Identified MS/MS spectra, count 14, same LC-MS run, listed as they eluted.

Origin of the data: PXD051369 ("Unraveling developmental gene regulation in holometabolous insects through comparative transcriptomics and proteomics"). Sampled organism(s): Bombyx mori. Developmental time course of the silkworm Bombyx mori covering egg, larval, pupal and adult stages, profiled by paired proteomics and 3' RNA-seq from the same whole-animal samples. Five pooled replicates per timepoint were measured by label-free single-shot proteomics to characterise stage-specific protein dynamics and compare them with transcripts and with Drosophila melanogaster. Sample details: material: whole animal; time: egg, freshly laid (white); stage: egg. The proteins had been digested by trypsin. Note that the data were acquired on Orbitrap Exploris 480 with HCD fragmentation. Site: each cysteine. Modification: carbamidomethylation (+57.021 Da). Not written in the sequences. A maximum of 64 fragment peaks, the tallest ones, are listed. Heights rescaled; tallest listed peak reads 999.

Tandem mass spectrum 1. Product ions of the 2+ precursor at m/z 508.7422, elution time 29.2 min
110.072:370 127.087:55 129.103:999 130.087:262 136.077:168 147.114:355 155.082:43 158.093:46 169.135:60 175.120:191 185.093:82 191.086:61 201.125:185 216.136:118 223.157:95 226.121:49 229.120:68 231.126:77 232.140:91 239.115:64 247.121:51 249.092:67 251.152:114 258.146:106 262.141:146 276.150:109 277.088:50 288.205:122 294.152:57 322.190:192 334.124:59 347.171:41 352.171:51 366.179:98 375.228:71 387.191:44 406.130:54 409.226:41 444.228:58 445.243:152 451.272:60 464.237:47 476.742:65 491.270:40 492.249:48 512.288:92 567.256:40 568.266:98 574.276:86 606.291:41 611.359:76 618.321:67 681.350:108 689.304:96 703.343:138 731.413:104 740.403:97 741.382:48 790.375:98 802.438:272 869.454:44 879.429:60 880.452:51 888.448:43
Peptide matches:
#1 M(+15.99)EEVHIDK [99%]
Peak assignments: y1-H2O (129.103) | Imm-H (110.072) | y1 (147.114) | y1-NH3 (130.087) | y2 (262.141) | int. EVH (366.179) | y6 (740.403) | y4 (512.288) | y5 (611.359) | y3 (375.228) | a2 (249.092) | precursor-CH4SO++ (476.742) | b3 (406.130) | b2 (277.088) | y7 (869.454)

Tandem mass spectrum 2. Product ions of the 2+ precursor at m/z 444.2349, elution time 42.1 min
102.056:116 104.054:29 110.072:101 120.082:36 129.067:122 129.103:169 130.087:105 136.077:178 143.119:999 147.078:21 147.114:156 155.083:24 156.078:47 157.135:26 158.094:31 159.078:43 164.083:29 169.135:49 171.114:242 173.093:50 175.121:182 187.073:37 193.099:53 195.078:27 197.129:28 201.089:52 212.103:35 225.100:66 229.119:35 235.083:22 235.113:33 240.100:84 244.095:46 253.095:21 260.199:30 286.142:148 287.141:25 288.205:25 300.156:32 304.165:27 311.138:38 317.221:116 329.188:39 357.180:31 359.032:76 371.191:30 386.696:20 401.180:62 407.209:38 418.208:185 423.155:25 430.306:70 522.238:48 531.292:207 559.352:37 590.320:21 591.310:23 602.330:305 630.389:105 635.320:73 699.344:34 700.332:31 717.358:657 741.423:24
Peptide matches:
#1 GLDAINER [99%]
Peak assignments: a2 (143.119) | y6 (717.358) | y5 (602.330) | b2 (171.114) | y4 (531.292) | y3 (418.208) | y1 (175.121) | b3 (286.142) | Imm-E (102.056) | y3-NH3 (401.180) | int. NE (244.095) | int. DA-CO (159.078) | y7-NH3++ (407.209) | int. DA (187.073) | int. LD (229.119) | y6-H2O (699.344) | int. LDA (300.156) | b4 (357.180) | y6-NH3 (700.332) | y1-NH3 (158.094) | y2 (304.165) | y2-NH3 (287.141)

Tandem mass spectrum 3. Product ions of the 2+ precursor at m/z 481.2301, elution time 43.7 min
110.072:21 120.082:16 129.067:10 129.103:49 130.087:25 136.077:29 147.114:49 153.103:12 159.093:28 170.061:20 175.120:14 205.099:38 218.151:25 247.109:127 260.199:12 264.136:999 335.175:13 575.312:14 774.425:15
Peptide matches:
#1 (+42.01)-GDTAAEDIK [90%]
Peak assignments: y1-H2O (129.103) | y1 (147.114) | y1-NH3 (130.087) | y5 (575.312) | y2 (260.199)

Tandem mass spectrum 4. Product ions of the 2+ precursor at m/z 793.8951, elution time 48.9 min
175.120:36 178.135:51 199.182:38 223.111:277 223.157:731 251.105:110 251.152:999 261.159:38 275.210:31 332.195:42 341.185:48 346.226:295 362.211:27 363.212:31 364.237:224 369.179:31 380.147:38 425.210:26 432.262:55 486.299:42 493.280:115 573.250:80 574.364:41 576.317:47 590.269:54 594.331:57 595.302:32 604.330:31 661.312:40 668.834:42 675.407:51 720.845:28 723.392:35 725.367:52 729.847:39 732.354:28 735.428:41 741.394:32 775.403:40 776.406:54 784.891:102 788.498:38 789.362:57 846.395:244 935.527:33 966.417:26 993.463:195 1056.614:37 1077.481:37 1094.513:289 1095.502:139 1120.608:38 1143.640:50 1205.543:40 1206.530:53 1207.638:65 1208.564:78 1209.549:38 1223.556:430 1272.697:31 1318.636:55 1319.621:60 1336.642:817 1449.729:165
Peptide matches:
#1 SYESGQM(+15.99)LTGELKK [90%]
Peak assignments: a2 (223.111) | b2 (251.105) | precursor-H2O++ (784.891) | y11 (1207.638) | y6 (675.407) | y11-CH4SO (1143.640) | y5 (574.364) | y7 (788.498) | y10 (1120.608) | b3 (380.147) | y10-CH4SO (1056.614) | y8 (935.527) | y2 (275.210) | y11++ (604.330) | b13++ (720.845)

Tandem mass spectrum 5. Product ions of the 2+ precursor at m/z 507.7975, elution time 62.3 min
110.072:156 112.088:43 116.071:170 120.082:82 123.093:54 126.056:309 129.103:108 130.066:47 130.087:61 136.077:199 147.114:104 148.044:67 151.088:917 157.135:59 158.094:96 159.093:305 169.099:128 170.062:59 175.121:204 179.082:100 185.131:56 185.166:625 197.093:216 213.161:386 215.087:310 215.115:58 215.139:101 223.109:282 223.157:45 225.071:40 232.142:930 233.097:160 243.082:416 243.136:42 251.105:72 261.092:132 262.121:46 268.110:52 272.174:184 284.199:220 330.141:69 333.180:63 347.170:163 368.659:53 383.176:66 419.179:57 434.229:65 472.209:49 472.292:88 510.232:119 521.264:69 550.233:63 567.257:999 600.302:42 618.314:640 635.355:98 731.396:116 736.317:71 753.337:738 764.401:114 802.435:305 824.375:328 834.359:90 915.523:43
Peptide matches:
#1 VLALPSTGEK [99%]
Peak assignments: y6 (618.314) | a2 (185.166) | b2 (213.161) | y8 (802.435) | b3 (284.199) | y7 (731.396) | y1-H2O (129.103) | y1 (147.114) | y5 (521.264) | y4 (434.229) | y3 (333.180) | y1-NH3 (130.087) | int. PSTGE (472.209) | y9 (915.523) | y6-H2O (600.302)

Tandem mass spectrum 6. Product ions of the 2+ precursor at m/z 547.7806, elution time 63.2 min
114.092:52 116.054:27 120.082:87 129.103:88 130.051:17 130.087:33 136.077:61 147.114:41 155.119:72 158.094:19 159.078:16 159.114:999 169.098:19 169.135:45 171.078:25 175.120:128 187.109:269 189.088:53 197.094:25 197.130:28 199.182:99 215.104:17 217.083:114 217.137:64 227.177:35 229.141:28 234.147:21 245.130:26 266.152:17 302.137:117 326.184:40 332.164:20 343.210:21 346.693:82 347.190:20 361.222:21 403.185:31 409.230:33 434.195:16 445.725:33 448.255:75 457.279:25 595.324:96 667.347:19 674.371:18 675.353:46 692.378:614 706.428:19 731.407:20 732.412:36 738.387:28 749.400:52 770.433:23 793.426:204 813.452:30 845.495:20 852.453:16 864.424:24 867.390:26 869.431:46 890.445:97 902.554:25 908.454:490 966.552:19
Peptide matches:
#1 SVDTPFSSVR [99%]
Peak assignments: a2 (159.114) | y6 (692.378) | y8 (908.454) | b2 (187.109) | y7 (793.426) | y1 (175.120) | b3 (302.137) | int. DT (217.083) | y8-H2O (890.445) | y5 (595.324) | Imm-F (120.082) | y6++ (346.693) | y4 (448.255) | int. PF-CO (217.137) | int. DT-CO (189.088) | y6-NH3 (675.353) | y8-H2O++ (445.725) | b4 (403.185) | int. PF (245.130) | y3 (361.222) | y3-H2O (343.210) | int. PFS (332.164) | y1-NH3 (158.094) | b2-H2O (169.098) | y6-H2O (674.371) | int. VD (215.104)

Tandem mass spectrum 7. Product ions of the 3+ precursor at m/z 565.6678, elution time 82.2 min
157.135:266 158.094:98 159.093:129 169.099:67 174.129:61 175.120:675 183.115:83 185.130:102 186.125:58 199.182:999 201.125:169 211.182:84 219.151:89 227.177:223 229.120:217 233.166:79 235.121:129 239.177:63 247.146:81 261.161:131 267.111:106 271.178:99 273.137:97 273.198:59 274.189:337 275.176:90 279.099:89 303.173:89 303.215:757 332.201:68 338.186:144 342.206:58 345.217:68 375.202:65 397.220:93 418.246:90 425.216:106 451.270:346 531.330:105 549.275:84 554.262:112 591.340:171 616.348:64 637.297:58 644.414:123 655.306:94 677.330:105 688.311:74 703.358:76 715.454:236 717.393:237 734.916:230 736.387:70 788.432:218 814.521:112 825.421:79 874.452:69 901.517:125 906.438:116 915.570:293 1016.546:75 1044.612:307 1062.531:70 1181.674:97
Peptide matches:
#1 LISSLHETVALLDKR [99%]
Peak assignments: a2 (199.182) | y2 (303.215) | y1 (175.120) | y9 (1044.612) | y8 (915.570) | int. AL-CO (157.135) | y6 (715.454) | y13++ (734.916) | b2 (227.177) | int. LD (229.120) | y10++ (591.340) | int. IS (201.125) | int. SLH (338.186) | y5 (644.414) | y7 (814.521) | int. HE (267.111) | int. SSLH (425.216) | y4 (531.330) | int. AL (185.130) | y1-NH3 (158.094) | y10 (1181.674) | y3 (418.246) | int. IS-H2O (183.115) | int. LLD (342.206)

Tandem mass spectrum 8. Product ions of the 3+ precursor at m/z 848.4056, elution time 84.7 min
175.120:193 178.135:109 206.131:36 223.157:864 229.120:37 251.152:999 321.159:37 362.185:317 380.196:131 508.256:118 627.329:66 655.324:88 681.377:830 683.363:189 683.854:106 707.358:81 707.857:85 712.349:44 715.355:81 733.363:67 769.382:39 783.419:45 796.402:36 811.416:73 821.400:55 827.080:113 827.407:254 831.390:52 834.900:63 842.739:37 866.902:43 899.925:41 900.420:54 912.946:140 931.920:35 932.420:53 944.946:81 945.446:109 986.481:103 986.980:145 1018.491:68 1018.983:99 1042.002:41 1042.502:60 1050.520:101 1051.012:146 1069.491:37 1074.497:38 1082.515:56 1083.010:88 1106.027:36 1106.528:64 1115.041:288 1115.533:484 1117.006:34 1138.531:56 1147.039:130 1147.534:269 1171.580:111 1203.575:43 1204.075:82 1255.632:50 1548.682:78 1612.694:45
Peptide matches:
#1 HLEQFGVM(+15.99)GDSATAMRDPVFYR [85%]
#2 HLEQFGVMGDSATAM(+15.99)RDPVFYR [10%]
These differ only in where the modification sits.
Peak assignments (first sequence): b2 (251.152) | a2 (223.157) | y5 (681.377) | b3-H2O (362.185) | y20++ M+1 (1147.534) | y1 (175.120) | y18-CH4SO++ M+1 (986.980) | y17-CH4SO++ (912.946) | b3 (380.196) | y20++ (1147.039) | b4 (508.256) | y21-CH4SO++ (1171.580) | y17++ M+1 (945.446) | y18-CH4SO++ (986.481) | y18++ M+1 (1018.983) | b5 (655.324) | y19++ M+1 (1083.010) | y12++ M+1 (707.857) | y21++ M+1 (1204.075) | y17++ (944.946) | y12++ (707.358) | b7 (811.416) | y18++ (1018.491) | a5 (627.329) | y15-CH4SO++ (834.900) | y19++ (1082.515) | y20-NH3++ (1138.531) | b17++ M+1 (932.420) | y10 (1255.632) | a7 (783.419) | b6 (712.349) | y15++ (866.902) | y21++ (1203.575) | y2-NH3 (321.159) | precursor-NH3+++ (842.739) | y6 (796.402) | b17++ (931.920)

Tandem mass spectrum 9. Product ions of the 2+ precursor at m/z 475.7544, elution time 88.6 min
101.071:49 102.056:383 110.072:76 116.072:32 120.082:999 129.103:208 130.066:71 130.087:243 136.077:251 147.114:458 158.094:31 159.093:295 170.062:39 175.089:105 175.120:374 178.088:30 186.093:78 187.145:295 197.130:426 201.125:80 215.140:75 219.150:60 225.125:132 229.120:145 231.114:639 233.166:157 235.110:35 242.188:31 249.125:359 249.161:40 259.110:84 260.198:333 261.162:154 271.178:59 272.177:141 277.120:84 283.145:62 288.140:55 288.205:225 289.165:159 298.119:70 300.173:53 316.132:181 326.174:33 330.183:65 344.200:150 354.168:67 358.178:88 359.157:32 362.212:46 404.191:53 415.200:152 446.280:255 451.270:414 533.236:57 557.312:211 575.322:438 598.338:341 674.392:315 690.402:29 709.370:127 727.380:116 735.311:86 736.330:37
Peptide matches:
#1 EFVEWIK [99%]
Peak assignments: Imm-F (120.082) | y1 (147.114) | y4 (575.322) | a1 (102.056) | a2 (249.125) | y2 (260.198) | y5 (674.392) | Imm-W (159.093) | y3 (446.280) | y1-NH3 (130.087) | y4-H2O (557.312) | y1-H2O (129.103) | int. EW (316.132) | int. VEW (415.200) | int. VE (229.120) | int. WI-CO (272.177) | b3-H2O (358.178) | b2 (277.120) | b2-H2O (259.110) | int. VE-CO (201.125) | int. EW-H2O (298.119) | int. WI (300.173) | y2-H2O (242.188)

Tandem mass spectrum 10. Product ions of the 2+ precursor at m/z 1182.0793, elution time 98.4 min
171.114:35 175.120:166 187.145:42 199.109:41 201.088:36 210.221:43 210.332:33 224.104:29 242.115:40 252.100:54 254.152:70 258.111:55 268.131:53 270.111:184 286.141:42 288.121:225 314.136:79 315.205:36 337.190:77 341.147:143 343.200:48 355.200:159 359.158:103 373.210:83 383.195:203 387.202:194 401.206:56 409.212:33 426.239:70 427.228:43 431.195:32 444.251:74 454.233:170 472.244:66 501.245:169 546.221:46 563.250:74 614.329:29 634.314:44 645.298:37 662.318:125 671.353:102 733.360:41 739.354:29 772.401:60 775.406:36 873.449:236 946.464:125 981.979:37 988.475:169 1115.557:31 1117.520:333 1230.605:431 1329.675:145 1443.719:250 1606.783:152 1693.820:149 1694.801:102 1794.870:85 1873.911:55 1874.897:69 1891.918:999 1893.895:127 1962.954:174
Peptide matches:
#1 EGTIAPTSYNVIEDTTGLNPDR [99%]
Peak assignments: y17 (1891.918) | y11 (1230.605) | y10 (1117.520) | y13 (1443.719) | y8 (873.449) | b3 (288.121) | b4-H2O (383.195) | y3 (387.202) | b3-H2O (270.111) | y18 (1962.954) | b5-H2O (454.233) | y4 (501.245) | y9 (988.475) | y1 (175.120) | y14 (1606.783) | y15 (1693.820) | y12 (1329.675) | int. PTSYNV (662.318) | y17++ (946.464) | y6 (671.353) | y16 (1794.870) | a4 (373.210) | int. PTSYN (563.250) | a5 (444.251) | y17-NH3 (1874.897) | b5 (472.244) | y7 (772.401) | b4 (401.206) | y17-H2O (1873.911) | int. PTS-H2O (268.131) | int. GTIA (343.200) | int. PTS (286.141) | int. PT (199.109) | y18++ (981.979) | int. GL (171.114) | y5 (614.329)

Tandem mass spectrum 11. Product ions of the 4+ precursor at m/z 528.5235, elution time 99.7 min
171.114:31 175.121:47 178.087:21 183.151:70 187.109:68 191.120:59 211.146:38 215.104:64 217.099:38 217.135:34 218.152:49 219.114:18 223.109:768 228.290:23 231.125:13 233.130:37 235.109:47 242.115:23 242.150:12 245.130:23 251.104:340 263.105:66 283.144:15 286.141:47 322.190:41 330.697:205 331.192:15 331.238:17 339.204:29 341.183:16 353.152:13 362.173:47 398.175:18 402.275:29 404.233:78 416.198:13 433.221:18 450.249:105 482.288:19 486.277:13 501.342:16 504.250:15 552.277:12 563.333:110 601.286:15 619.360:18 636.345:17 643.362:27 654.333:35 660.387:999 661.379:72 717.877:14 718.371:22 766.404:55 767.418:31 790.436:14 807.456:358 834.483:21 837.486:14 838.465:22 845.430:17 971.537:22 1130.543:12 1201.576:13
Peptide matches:
#1 FDVAFPYGDKHDAFVALAK [90%]
Peak assignments: b2 (263.105) | y14++ (766.404) | y2 (218.152) | b3 (362.173) | a2 (235.109) | y4 (402.275) | y9 (971.537) | y8 (834.483) | y3 (331.238) | y12++ (636.345) | y5 (501.342) | y13++ (717.877) | y9++ (486.277)
Likely interfering peptide: SYFPIQFR (2+), giving y1 (175.121) | b2 (251.104) | y2 (322.190) | b3 (398.175) | y3 (450.249) | y4 (563.333) | y5 (660.387) | y6 (807.456)

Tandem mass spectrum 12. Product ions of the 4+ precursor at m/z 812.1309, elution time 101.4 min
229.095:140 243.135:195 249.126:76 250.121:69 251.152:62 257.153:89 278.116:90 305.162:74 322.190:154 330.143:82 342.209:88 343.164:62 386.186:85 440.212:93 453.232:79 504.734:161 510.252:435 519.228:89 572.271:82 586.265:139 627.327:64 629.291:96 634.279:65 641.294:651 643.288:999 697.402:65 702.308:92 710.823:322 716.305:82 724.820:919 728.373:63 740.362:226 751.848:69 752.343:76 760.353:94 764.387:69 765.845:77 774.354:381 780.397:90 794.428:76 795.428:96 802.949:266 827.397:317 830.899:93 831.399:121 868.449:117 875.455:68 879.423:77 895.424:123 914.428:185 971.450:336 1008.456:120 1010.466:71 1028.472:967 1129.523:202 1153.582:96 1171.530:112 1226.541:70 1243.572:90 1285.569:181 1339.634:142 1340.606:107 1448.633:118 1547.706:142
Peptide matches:
#1 FTHLQHDEYNYVIEVNNTGGSSVMGMFR [99%]
Peak assignments: b10++ (643.288) | y10 (1028.472) | b11++ (724.820) | y5 (641.294) | y4 (510.252) | b12++ (774.354) | y9 (971.450) | y7 (827.397) | y6 (740.362) | y11 (1129.523) | int. IE (243.135) | y8 (914.428) | b10 (1285.569) | b8++ (504.734) | y2 (322.190) | b12 (1547.706) | int. NN (229.095) | b9++ (586.265) | b14++ (895.424) | b13++ M+1 (831.399) | b8 (1008.456) | b11 (1448.633) | b9 (1171.530) | b13++ (830.899) | b7++ (440.212) | int. YN (278.116) | y12 (1243.572) | b3 (386.186) | b11-NH3++ (716.305) | int. NNT (330.143) | y3 (453.232) | b12-NH3++ (765.845) | b7 (879.423) | b2 (249.126) | y2-NH3 (305.162) | y10-H2O (1010.466) | y12-NH3 (1226.541) | b6 (764.387) | int. YN-CO (250.121) | b10-H2O++ (634.279) | b5 (627.327) | int. EVN (343.164) | int. HL (251.152)

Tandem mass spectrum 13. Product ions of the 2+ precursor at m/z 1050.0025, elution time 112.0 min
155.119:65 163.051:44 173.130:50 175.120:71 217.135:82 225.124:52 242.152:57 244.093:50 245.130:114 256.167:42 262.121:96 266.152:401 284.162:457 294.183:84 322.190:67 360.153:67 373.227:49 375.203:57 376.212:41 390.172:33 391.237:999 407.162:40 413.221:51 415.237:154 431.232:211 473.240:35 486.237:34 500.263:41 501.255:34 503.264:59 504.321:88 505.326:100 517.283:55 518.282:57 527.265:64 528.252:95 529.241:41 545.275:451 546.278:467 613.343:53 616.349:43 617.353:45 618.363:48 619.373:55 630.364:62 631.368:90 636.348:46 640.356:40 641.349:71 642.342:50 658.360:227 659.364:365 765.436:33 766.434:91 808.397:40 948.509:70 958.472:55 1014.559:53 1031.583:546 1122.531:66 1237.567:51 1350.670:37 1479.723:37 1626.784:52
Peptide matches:
#1 SSNALFELDWQGDGSVAFR [90%]
Peak assignments: y1 (175.120) | y2 (322.190) | b4 (360.153) | y10 (1122.531) | y14 (1626.784) | y11 (1237.567) | y6 (636.348) | y8 (808.397) | y13 (1479.723) | y12 (1350.670) | b5 (473.240)

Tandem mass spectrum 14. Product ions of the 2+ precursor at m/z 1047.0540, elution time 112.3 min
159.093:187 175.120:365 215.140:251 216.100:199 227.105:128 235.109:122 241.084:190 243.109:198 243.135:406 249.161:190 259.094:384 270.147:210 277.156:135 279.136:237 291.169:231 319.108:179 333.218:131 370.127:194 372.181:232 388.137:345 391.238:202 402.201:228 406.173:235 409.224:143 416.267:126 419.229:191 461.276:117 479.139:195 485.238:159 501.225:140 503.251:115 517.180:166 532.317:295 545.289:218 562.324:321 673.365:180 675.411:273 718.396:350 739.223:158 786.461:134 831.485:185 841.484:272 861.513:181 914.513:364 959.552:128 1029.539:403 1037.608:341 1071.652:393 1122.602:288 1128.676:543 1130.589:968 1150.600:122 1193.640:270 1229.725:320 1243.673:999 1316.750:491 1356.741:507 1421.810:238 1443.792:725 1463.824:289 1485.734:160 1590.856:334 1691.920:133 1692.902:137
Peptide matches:
#1 TSVNTFSIITDQLQEQIR [99%]
Peak assignments: y10 (1243.673) | y9 (1130.589) | y12 (1443.792) | y8 (1029.539) | y1 (175.120) | y7 (914.513) | y13 (1590.856) | b4 (402.201) | b3-H2O (270.147) | y5 (673.365) | b5-H2O (485.238) | y6 (786.461) | y14 (1691.920) | y3 (416.267) | int. FSII (461.276) | b5 (503.251)